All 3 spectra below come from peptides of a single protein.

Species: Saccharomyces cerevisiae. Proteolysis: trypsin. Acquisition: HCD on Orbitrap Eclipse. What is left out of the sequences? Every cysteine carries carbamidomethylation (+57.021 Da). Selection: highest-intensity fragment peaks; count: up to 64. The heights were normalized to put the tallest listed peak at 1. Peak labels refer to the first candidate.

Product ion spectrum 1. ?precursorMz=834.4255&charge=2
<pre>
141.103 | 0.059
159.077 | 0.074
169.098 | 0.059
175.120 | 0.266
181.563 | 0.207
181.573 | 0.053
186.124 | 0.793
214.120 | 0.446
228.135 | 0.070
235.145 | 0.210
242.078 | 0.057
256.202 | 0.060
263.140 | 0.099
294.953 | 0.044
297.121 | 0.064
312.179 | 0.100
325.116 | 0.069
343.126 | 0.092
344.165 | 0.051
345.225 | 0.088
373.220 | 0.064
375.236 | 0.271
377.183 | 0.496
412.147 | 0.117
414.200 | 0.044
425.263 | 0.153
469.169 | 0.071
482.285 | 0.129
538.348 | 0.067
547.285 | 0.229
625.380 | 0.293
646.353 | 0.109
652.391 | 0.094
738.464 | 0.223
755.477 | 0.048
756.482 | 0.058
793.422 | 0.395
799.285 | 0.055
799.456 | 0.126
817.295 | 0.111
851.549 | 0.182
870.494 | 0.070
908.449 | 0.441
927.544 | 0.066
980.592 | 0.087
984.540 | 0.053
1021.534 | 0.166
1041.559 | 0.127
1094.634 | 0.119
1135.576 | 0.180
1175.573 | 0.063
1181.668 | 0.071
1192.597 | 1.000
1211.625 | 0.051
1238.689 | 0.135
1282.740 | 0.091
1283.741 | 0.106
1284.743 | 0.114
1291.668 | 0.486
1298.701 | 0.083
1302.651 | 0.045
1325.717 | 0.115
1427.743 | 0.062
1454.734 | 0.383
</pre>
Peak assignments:
mz,ion
1192.597,y11
186.124,a2
377.183,b3
1291.668,y12
214.120,b2
908.449,y8
793.422,y7
1454.734,y13
375.236,y3
175.120,y1
547.285,y5
235.145,int(VY-CO)
1135.576,y10
1021.534,y9
646.353,y6
263.140,int(VY)
228.135,int(NI)
1175.573,y11-NH3
Leading candidate: NVYVGNIDFVGDSLR (prob. 99%)

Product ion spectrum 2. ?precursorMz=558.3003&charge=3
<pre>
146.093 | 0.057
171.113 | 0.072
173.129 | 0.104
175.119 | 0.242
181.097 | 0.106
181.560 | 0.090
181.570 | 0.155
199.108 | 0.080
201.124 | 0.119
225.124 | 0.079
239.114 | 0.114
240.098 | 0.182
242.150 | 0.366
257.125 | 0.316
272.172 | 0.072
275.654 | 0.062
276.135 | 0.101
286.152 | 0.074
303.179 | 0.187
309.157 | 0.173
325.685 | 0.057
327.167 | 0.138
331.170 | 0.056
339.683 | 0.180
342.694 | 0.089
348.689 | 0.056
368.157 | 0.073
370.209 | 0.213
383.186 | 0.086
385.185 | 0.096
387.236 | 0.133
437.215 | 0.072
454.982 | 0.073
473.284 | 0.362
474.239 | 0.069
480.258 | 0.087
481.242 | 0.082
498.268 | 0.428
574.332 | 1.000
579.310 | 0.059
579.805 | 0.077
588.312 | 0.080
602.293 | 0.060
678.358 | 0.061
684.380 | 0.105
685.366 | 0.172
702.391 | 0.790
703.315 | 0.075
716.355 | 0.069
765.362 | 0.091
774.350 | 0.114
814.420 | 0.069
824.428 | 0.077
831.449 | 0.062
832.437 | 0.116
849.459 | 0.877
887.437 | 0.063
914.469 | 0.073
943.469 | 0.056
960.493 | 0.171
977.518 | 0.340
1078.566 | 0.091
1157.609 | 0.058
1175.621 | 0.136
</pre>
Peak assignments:
mz,ion
574.332,y4
849.459,y6
702.391,y5
498.268,b4
242.150,b2
473.284,y3
977.518,y7
257.125,int(QQ)
175.119,y1
370.209,b3
303.179,y2
309.157,int(QPT-H2O)
685.366,y5-NH3
960.493,y7-NH3
327.167,int(QPT)
1175.621,y9
832.437,y6-NH3
181.097,int(PT-H2O)
684.380,y5-H2O
276.135,int(QF)
385.185,int(QQQ)
1078.566,y8
342.694,y5-H2O^2+
480.258,b4-H2O
481.242,b4-NH3
588.312,y9^2+
199.108,int(PT)
225.124,b2-NH3
824.428,b7
579.805,y9-NH3^2+
286.152,y2-NH3
171.113,int(PT-CO)
474.239,int(PTQF)
831.449,y6-H2O
678.358,b6-H2O
602.293,int(PTQFQ)
579.310,y9-H2O^2+
1157.609,y9-H2O
Leading candidate: IQQQPTQFQTK[Acetyl]QR (prob. 99%)

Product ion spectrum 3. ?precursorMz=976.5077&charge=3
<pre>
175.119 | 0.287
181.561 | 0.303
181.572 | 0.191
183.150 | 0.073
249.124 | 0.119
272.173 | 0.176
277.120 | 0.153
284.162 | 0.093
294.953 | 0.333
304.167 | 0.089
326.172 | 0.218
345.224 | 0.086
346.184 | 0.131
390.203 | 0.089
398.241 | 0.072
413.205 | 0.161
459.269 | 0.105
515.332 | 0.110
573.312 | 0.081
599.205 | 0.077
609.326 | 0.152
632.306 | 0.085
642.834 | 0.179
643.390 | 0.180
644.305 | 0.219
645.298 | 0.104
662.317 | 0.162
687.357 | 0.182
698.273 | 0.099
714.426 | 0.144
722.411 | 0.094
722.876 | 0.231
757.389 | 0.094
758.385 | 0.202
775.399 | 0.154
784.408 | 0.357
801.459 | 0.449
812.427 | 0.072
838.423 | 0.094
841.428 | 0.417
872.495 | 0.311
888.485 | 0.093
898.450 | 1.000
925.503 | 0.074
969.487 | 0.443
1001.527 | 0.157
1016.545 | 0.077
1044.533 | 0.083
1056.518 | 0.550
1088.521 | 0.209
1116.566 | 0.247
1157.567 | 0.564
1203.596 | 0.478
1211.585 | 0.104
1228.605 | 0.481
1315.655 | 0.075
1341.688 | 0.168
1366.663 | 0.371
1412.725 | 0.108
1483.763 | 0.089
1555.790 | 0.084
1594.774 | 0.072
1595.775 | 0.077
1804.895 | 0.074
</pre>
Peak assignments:
mz,ion
898.450,y9
1157.567,y12
1056.518,y11
1228.605,y13
969.487,y10
841.428,y8
784.408,y7
175.119,y1
644.305,b6-H2O
687.357,y6
1341.688,y14
662.317,b6
775.399,b7
277.120,b2
346.184,y3
249.124,a2
1412.725,y15
459.269,y4
1211.585,y13-NH3
757.389,b7-H2O
888.485,b8
390.203,b3
1483.763,y16
573.312,y5
1016.545,b9
Leading candidate: EFISNALLQQSAAAAAIATSAGGPNNLGNR (prob. 99%)

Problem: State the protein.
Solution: RNA-binding protein MRN1 (MRN1, Q08925).

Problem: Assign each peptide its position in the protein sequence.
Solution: IQQQPTQFQTKQR (101-113), EFISNALLQQSAAAAAIATSAGGPNNLGNR (402-431), NVYVGNIDFVGDSLR (523-537).

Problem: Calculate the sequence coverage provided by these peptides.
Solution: 9%, that is 58 of 612 residues.